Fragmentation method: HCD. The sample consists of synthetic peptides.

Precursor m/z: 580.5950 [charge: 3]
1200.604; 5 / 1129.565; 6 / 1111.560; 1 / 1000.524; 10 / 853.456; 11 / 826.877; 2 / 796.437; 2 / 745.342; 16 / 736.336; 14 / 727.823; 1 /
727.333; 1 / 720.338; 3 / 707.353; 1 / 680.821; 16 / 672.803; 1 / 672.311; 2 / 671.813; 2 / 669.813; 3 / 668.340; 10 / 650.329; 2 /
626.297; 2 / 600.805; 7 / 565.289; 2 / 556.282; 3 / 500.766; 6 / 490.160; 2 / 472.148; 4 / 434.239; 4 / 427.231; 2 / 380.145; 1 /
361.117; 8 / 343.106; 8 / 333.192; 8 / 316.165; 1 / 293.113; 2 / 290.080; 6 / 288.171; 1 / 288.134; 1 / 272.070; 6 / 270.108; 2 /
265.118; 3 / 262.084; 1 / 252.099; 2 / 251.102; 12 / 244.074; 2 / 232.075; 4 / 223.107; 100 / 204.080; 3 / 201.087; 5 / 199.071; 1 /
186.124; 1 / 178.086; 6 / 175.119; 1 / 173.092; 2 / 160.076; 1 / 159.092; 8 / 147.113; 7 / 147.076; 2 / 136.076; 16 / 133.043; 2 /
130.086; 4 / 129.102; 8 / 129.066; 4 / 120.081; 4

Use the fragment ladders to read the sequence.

Precursor neutral mass is 1738.763 Da (m/z 580.5950, charge state 3+).

y series, read from the C-terminus, starting from water plus a proton (19.018):
y1 147.113: +128.095 = K
y2 333.192: +186.079 = W
y3 434.239: +101.047 = T
y5 668.340: +234.101 = possibly A + Y, or F + S, or H + P
y6 796.437: +128.097 = K
y7 853.456: +57.019 = G
y8 1000.524: +147.068 = F
y9 1129.565: +129.041 = E
y10 1200.604: +71.039 = A
MH+ exceeds the last y ion by 539.17, corresponding to unidentified residues

b ladder (N-terminus first), start = proton (1.007):
b2 251.102: +250.095 = possibly S + Y
b3 380.145: +129.043 = E

The complement of y 1200.604 lies 160.03 from b 380.145: C(+57.02)

Result: <gap 250.095>EC[Carbamidomethyl]AEFGK<gap 234.101>TWK, incomplete where a mass is shown.

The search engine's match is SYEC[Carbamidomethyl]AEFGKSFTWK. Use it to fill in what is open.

250.095 Da is SY, whose residues add up to 250.095.
234.101 Da is SF, whose residues add up to 234.100.
The peptide's calculated mass is 1738.766 Da.

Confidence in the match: almost certain
What each peak is: 120.081 = Imm-F, 129.102 = y1-H2O+, 130.086 = y1-NH3+, 133.043 = Imm-C(cam), 136.076 = Imm-Y, 147.113 = y1+, 159.092 = Imm-W, 173.092 = AE-CO internal, 186.124 = GK internal, 201.087 = AE internal, 204.080 = C[Carbamidomethyl]A-CO internal, 223.107 = a2+, 232.075 = C[Carbamidomethyl]A internal, 251.102 = b2+, 262.084 = EC[Carbamidomethyl]-CO internal, 265.118 = YE-CO internal, 272.070 = EC[Carbamidomethyl]-H2O internal, 288.134 = TW internal, 290.080 = EC[Carbamidomethyl] internal, 293.113 = YE internal, 316.165 = y2-NH3+, 333.192 = y2+, 343.106 = EC[Carbamidomethyl]A-H2O internal, 361.117 = EC[Carbamidomethyl]A internal, 380.145 = b3+, 427.231 = y7++, 434.239 = y3+, 490.160 = EC[Carbamidomethyl]AE internal, 500.766 = y8++, 556.282 = y9-H2O++, 565.289 = y9++, 600.805 = y10++, 650.329 = y5-H2O+, 668.340 = y5+, 671.813 = y11-H2O++, 672.311 = y11-NH3++, 680.821 = y11++, 736.336 = y12-H2O++, 745.342 = y12++, 796.437 = y6+, 826.877 = y13++, 853.456 = y7+, 1000.524 = y8+, 1111.560 = y9-H2O+, 1129.565 = y9+, 1200.604 = y10+